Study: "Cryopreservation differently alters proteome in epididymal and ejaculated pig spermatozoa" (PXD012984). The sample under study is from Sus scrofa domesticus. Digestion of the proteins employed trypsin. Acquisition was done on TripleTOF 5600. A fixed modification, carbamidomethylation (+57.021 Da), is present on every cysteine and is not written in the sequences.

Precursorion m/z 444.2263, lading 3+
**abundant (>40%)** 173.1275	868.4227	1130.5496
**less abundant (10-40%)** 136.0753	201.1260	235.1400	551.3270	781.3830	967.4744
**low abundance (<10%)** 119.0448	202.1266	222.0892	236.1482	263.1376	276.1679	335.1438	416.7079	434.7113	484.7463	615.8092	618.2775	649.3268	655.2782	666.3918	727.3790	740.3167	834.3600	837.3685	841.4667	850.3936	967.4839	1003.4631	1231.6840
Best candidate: TVYVSDDTRFK, 0.99
Modifications: none | Elemental formula: C59H91N15O20 | Calculated monoisotopic mass: 1329.6565 Da | Precursor mass error: +0.4 ppm | Backbone bonds with an ion: 5 of 10 | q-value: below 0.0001
Interpreted peaks:
- y(4), 551.3270
- y(4)++, 276.1679
- y(6), 781.3830
- y(7), 868.4227
- y(7)++, 434.7113
- y(8), 967.4839
- y(9), 1130.5496
- b(2), 201.1260
- y(5)-NH3, 649.3268
- y(7)-H2O, 850.3936
- a(2), 173.1275
- internal-VY, 263.1376
- Y immonium, 136.0753